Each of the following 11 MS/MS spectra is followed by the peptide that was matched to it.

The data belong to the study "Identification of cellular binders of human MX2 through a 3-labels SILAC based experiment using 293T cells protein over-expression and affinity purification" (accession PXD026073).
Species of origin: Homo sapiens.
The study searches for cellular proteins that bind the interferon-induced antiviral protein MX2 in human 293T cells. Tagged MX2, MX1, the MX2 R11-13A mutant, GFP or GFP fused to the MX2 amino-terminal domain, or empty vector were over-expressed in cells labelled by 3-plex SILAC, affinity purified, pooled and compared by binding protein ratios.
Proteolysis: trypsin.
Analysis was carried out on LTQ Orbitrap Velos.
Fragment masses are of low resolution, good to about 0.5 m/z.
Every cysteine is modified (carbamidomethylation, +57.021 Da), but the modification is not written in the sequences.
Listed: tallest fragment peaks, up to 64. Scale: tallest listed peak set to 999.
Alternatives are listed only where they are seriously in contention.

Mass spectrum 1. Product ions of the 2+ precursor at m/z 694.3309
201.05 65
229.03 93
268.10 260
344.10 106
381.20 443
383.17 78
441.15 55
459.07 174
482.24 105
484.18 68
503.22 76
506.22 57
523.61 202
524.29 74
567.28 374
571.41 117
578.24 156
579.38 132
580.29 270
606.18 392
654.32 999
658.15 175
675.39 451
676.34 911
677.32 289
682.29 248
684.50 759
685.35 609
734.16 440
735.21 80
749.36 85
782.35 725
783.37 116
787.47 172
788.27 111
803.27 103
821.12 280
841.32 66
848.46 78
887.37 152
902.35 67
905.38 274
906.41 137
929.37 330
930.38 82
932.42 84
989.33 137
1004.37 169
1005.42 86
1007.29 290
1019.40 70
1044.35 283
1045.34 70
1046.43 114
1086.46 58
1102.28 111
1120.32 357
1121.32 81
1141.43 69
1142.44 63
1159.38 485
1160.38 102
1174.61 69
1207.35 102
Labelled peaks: y2 +SR[Label:13C(6)] = 268.10; y3 +L = 381.20; y4 +W = 567.28; y5 +S = 654.32; y6 +Q = 782.35; y7 +F = 929.37; y8 +D = 1044.35; y9 +D = 1159.38; y9++ = 580.29; b2 +DL = 229.03; b3 +D = 344.10; b4 +D = 459.07; b5 +F = 606.18; b6 +Q = 734.16; b7 +S = 821.12; b8 +W = 1007.29; b9 +L = 1120.32; b10 +S = 1207.35; y9-H2O = 1141.43; b4-H2O = 441.15; b7-H2O = 803.27; b8-H2O = 989.33; b9-H2O = 1102.28; a2 = 201.05; b6 isotope = 735.21; y6 isotope = 783.37; y7 isotope = 930.38; y8 isotope = 1045.34; b9 isotope = 1121.32; y9 isotope = 1160.38
Call: DLDDFQSWLSR[Label:13C(6)]
How sure: 99%
Competing matches: -
Modifications: a heavy SILAC label on R11; Molecular formula: C55[13C]6H88N16O21; Mass error: -2.8 ppm; Order not shown by the fragments: D1-L2

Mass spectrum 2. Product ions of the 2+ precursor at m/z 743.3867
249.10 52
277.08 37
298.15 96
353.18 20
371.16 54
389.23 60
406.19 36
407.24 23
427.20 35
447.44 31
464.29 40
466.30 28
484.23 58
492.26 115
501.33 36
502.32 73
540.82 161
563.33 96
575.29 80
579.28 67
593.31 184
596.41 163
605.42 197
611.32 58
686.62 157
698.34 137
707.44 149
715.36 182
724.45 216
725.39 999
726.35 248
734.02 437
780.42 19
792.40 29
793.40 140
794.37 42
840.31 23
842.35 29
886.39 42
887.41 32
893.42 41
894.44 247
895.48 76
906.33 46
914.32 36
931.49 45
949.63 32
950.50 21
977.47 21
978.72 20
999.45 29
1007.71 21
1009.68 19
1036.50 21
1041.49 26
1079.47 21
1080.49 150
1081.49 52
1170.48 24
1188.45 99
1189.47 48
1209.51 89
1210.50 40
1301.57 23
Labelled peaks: y2 +LR[Label:13C(6)15N(4)] = 298.15; y3 +E = 427.20; y4 +K[Label:13C(6)15N(2)] = 563.33; y6 +TE = 793.40; y7 +T = 894.44; y8 +W = 1080.49; y8++ = 540.82; y9 +E = 1209.51; y9++ = 605.42; b2 +LY = 277.08; b3 +E = 406.19; b6 +WTT = 794.37; b9 +EK[Label:13C(6)15N(2)]E = 1188.45; b10 +L = 1301.57; y9-H2O++ = 596.41; b8-H2O = 1041.49; b9-H2O = 1170.48; a2 = 249.10; p-H2O++ = 734.02; y7 isotope = 895.48; y8 isotope = 1081.49; b9 isotope = 1189.47; y9 isotope = 1210.50
Call: LYEWTTEK[Label:13C(6)15N(2)]ELR[Label:13C(6)15N(4)]
How sure: 99%
Competing matches: -
Modifications: a heavy SILAC label on K8 and a heavy SILAC label on R11; Molecular formula: C55[13C]12H102N10[15N]6O21; Mass error: -2.8 ppm; Order not shown by the fragments: L1-Y2

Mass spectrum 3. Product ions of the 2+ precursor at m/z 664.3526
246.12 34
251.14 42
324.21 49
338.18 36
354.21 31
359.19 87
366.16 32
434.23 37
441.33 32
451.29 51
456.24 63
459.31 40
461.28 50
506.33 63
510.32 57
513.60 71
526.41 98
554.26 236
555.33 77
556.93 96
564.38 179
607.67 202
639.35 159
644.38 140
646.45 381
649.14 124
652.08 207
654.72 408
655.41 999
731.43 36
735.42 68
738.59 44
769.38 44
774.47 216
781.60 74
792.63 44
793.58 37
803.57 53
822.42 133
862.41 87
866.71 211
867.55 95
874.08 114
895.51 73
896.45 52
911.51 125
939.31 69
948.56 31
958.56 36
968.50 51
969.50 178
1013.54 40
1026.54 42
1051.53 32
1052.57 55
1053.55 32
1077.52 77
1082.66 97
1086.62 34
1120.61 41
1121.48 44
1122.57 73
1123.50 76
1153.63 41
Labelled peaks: y8 = 735.42; y9 +S = 822.42; y10 +F = 969.50; y11 +L = 1082.66; y12++ +M = 607.67; b2 +NM = 246.12; b3 +L = 359.19; b4 +F = 506.33; b11 = 1120.61; p-H2O++ = 655.41
Call: NMLFSGTNIAAGK[Label:2H(4)]
How sure: 98%
Competing matches: -
Modifications: a SILAC label on K13; Molecular formula: C57H90[2H]4N16O18S; Mass error: +0.2 ppm; Order not shown by the fragments: G6-A11, G12-K13

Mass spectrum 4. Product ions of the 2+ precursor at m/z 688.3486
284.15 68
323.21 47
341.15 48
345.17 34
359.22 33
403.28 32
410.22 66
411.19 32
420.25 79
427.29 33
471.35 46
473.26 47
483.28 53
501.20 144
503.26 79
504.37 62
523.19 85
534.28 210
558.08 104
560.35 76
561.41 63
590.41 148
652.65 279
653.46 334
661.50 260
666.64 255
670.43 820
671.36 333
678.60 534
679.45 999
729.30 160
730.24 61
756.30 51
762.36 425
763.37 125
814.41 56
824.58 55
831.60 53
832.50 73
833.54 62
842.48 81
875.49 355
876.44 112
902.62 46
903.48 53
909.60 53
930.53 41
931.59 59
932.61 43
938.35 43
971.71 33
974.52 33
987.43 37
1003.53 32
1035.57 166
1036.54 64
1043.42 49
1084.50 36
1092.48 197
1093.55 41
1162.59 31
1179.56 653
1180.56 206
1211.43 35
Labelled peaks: y4 = 420.25; y5 +N = 534.28; y7 +DI = 762.36; y8 +L = 875.49; y9 +C = 1035.57; y10 +G = 1092.48; y11 +S = 1179.56; y11++ = 590.41; b3 +[Delta:H(2)C(2)]-VAS = 284.15; b4 +G = 341.15; b5 +C = 501.20; b7 +LD = 729.30; b8 +I = 842.48; b10 +NS = 1043.42; y4-NH3 = 403.28; y11-NH3 = 1162.59; b4-H2O = 323.21; b5-H2O = 483.28; b9-H2O = 938.35; a5 = 473.26; a8 = 814.41; p-H2O++ = 679.45; b7 isotope = 730.24; y7 isotope = 763.37; y8 isotope = 876.44; y9 isotope = 1036.54; y10 isotope = 1093.55; y11 isotope = 1180.56
Call: [Delta:H(2)C(2)]-VASGCLDINSSVK
How sure: 85%
Competing matches: -
Modifications: an acetaldehyde adduct on the N-terminus; Mass error: +1.0 ppm; Order not shown by the fragments: V1-A2, S11-K13

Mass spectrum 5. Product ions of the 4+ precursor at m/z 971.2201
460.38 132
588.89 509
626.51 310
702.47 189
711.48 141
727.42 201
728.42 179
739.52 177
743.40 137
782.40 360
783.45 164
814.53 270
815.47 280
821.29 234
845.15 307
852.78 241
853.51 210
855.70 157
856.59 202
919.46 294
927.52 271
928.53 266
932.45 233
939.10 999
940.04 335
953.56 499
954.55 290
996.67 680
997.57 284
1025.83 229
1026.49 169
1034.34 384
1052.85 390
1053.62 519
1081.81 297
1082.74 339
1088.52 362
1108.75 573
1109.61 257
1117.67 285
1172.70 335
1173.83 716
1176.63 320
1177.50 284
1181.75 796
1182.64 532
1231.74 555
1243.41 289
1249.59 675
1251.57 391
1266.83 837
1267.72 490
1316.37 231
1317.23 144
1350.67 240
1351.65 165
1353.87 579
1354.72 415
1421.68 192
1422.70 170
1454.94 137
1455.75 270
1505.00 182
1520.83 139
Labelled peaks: y7 = 782.40; y8 +H = 919.46; y8++ = 460.38; y11 +AGE = 1176.63; y11++ = 588.89; y17++ = 939.10; y18++ +D = 996.67; y21++ +EQL = 1181.75; y22+++ +V = 821.29; y23++ +A = 1266.83; y23+++ = 845.15; y24++ +V = 1316.37; y25+++ +Y = 932.45; y27++ +VD = 1505.00; y29+++ +SF = 1081.81; y31+++ +FE = 1173.83; y33+++ +NI = 1249.59; b6 = 727.42; b9 +FVD = 1088.52; b10 +Y = 1251.57; b11 +V = 1350.67; b12 +A = 1421.68; b12++ = 711.48; b13 +V = 1520.83; b23++ = 1353.87; b27+++ = 1034.34; b10++ or y17+++ = 626.51; y19+++ or b12-H2O++ = 702.47; y19++ or y28+++ = 1052.85; b33+++ or y33-H2O+++ = 1243.41; y7 isotope = 783.45; y11 isotope = 1177.50; b11 isotope = 1351.65; b12 isotope = 1422.70
Call: K[Label:13C(6)15N(2)]NIFESFVDYVAVEQLDGDNK[Label:13C(6)15N(2)]YDAGEHGLQEAEK[Label:13C(6)15N(2)]
How sure: 99%
Competing matches: -
Modifications: a heavy SILAC label on K1, a heavy SILAC label on K21 and a heavy SILAC label on K34; Molecular formula: C152[13C]18H253N37[15N]6O60; Mass error: +0.5 ppm; Order not shown by the fragments: N2-I3, F4-E5, V8-D9, E14-L16, G18-D23, A24-E26, G28-K34

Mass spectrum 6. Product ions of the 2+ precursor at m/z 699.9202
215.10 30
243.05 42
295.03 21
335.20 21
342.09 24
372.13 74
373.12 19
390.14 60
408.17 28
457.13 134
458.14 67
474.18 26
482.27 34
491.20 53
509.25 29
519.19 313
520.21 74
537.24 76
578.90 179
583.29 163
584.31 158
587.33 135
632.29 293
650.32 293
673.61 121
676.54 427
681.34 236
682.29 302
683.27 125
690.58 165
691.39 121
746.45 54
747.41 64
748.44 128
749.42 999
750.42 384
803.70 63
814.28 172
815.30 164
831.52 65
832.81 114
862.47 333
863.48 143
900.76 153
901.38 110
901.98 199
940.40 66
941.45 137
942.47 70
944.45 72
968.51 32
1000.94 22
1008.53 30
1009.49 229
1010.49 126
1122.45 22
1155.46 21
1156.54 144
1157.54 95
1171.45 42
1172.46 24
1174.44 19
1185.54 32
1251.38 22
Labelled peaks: y3 +ALK[Label:2H(4)] = 335.20; y4 +F = 482.27; y7 +PLG = 749.42; y8 +L = 862.47; y9 +F = 1009.49; y10 +F = 1156.54; y10++ = 578.90; b2 +EL = 243.05; b3 +F = 390.14; b4 +F = 537.24; b5 +L = 650.32; b6 +P = 747.41; b3-H2O = 372.13; b4-H2O = 519.19; b5-H2O = 632.29; a2 = 215.10; a4 = 509.25; b4-H2O isotope = 520.21; y7 isotope = 750.42; y8 isotope = 863.48; y9 isotope = 1010.49; y10 isotope = 1157.54
Call: ELFFLPLGFALK[Label:2H(4)]
How sure: 99%
Competing matches: -
Modifications: a SILAC label on K12; Molecular formula: C72H103[2H]4N13O15; Mass error: -0.2 ppm; Order not shown by the fragments: E1-L2, L7-G8, A10-K12

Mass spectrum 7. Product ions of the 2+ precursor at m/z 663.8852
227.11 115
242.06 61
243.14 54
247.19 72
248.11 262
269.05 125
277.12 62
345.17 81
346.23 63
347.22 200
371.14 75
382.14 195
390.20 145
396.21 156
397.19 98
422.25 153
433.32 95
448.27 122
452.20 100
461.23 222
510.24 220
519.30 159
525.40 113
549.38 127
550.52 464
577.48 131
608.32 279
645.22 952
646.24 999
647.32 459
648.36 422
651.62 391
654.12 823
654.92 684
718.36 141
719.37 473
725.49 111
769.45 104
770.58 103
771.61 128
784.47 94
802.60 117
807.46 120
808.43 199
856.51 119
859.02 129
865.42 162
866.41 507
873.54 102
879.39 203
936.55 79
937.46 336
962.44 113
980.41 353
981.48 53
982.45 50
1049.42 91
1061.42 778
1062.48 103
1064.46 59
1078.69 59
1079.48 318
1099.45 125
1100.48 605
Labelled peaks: y2 +PK[Label:2H(4)] = 248.11; y3 +V = 347.22; y4 +T = 448.27; y5 +A = 519.30; y6 +E = 648.36; y7 +A = 719.37; y8 +F = 866.41; y9 +A = 937.46; y10 +Y = 1100.48; b2 +LL = 227.11; b3 +Y = 390.20; b4 +A = 461.23; b5 +F = 608.32; b7 +AE = 808.43; b8 +A = 879.39; b9 +T = 980.41; b10 +V = 1079.48; b9-H2O = 962.44; b9 isotope = 981.48
Call: LLYAFAEATVPK[Label:2H(4)]
How sure: 99%
Competing matches: -
Modifications: a SILAC label on K12; Molecular formula: C64H95[2H]4N13O17; Mass error: +1.9 ppm; Order not shown by the fragments: P11-K12

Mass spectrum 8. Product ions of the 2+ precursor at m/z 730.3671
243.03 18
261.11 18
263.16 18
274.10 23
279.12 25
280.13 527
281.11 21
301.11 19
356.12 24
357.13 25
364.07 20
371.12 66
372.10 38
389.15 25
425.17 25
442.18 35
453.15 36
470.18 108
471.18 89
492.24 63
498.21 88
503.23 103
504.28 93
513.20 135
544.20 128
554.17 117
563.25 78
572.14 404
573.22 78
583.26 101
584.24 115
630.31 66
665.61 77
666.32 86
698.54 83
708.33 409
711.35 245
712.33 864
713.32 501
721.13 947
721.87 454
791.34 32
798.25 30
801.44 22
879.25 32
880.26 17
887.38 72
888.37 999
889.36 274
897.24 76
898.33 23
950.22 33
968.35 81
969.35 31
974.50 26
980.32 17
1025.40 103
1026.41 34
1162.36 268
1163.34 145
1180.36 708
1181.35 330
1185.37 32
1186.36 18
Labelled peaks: y2 +VR[Label:13C(6)] = 280.13; y4 +PD = 492.24; y5 +A = 563.25; y7 +EV = 791.34; y8 +P = 888.37; y9 +H = 1025.40; y9++ = 513.20; y11++ +AY = 630.31; y12++ +A = 666.32; b5 = 572.14; b7 +PE = 798.25; b8 +V = 897.24; b9 +A = 968.35; b11 +PD = 1180.36; b5-H2O = 554.17; b8-H2O = 879.25; b11-H2O = 1162.36; a5 = 544.20; p-H2O++ = 721.13; b5 isotope = 573.22; y8 isotope = 889.36; b8 isotope = 898.33; b9 isotope = 969.35; y9 isotope = 1026.41; b11-H2O isotope = 1163.34; b11 isotope = 1181.35
Call: EAAYHPEVAPDVR[Label:13C(6)]
How sure: 99%
Competing matches: -
Modifications: a heavy SILAC label on R13; Molecular formula: C58[13C]6H96N18O21; Mass error: -0.2 ppm; Order not shown by the fragments: A3-Y4, P10-D11, V12-R13

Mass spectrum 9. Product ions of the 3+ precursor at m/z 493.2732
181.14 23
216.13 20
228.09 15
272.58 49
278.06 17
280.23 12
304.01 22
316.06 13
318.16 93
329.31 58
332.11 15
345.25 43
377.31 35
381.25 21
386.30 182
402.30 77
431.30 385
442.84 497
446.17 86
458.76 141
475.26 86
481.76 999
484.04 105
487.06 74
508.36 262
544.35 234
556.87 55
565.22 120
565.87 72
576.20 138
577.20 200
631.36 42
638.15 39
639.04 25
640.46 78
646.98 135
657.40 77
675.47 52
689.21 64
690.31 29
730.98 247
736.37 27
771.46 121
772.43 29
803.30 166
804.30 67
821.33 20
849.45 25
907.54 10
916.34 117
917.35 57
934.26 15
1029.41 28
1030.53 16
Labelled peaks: y1 +R[Label:13C(6)] = 181.14; y2 +H = 318.16; y3 +I = 431.30; y4 +L = 544.35; y4++ = 272.58; y5 +L = 657.40; y5++ = 329.31; y6 +N = 771.46; y6++ = 386.30; y7++ +L = 442.84; y8++ +M = 508.36; y9++ +N = 565.22; y10++ +Y = 646.98; y11++ +G = 675.47; b7 = 821.33; b4-NH3 = 446.17; b5-H2O = 576.20; b5-NH3 = 577.20; b6-H2O++ = 345.25; b7-H2O = 803.30; b7-H2O++ = 402.30; b8-H2O = 916.34; b8-H2O++ = 458.76; y6 isotope = 772.43
Call: QGYNMLNLLIHR[Label:13C(6)]
How sure: 99%
Competing matches: -
Modifications: a heavy SILAC label on R12; Molecular formula: C59[13C]6H106N20O17S; Mass error: +0.7 ppm; Order not shown by the fragments: none

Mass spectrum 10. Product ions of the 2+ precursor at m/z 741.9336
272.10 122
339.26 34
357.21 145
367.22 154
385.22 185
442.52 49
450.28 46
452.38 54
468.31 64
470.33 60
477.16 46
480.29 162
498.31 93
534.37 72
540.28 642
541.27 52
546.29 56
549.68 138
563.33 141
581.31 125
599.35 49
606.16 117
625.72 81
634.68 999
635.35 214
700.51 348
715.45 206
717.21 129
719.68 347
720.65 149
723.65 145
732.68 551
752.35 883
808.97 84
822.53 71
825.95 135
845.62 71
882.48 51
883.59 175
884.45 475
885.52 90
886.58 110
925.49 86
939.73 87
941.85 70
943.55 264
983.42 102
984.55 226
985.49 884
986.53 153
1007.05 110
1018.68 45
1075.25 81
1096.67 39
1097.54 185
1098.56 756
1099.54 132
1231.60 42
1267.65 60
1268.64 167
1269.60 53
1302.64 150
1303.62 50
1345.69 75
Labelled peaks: y4 = 540.28; y6 +PD = 752.35; y7 +K[Label:2H(4)] = 884.45; y8 +T = 985.49; y9 +L = 1098.56; y11 +GI = 1268.64; y11++ = 634.68; b3 +TIG = 272.10; b4 +I = 385.22; b5 +L = 498.31; b6 +T = 599.35; b9 +K[Label:2H(4)]PD = 943.55; b12 +LMD = 1302.64; b4-H2O = 367.22; b5-H2O = 480.29; b6-H2O = 581.31; b9-H2O = 925.49; a4 = 357.21; a5 = 470.33; p-H2O++ = 732.68; y4 isotope = 541.27; y7 isotope = 885.52; y8 isotope = 986.53; y9 isotope = 1099.54; y11 isotope = 1269.60; b12 isotope = 1303.62
Call: TIGILTK[Label:2H(4)]PDLMDR[Label:13C(6)]
How sure: 99%
Competing matches: -
Modifications: a SILAC label on K7 and a heavy SILAC label on R13; Molecular formula: C58[13C]6H109[2H]4N17O20S; Mass error: +0.4 ppm; Order not shown by the fragments: T1-I2, P8-D9, L10-D12

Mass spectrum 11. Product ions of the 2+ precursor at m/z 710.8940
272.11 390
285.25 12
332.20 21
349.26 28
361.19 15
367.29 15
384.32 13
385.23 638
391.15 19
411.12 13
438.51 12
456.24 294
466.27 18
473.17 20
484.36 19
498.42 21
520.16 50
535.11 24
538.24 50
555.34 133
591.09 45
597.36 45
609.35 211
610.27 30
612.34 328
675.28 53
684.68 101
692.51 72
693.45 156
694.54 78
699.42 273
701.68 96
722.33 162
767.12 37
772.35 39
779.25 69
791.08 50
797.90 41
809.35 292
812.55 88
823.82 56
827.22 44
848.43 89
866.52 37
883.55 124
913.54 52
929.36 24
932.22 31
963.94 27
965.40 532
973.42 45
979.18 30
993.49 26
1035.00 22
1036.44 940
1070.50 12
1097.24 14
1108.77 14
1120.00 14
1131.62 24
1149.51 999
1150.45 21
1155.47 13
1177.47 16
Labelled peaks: y2 +PR = 272.11; y3 +L = 385.23; y4 +A = 456.24; y5 +V = 555.34; y6 +G = 612.34; y7 +S = 699.42; y8 +L = 812.55; y9 +A = 883.55; b5 = 538.24; b6 +A = 609.35; b7 +L = 722.33; b8 +S = 809.35; b10 +GV = 965.40; b11 +A = 1036.44; b12 +L = 1149.51; b5-H2O = 520.16; b9-H2O = 848.43; b12-H2O = 1131.62; p-H2O++ = 701.68; b6 isotope = 610.27; b12 isotope = 1150.45
Call: SSVLEALSGVALPR with a sodium ion in place of a proton (+21.982 Da); the site is not settled
How sure: 90%
Competing matches: -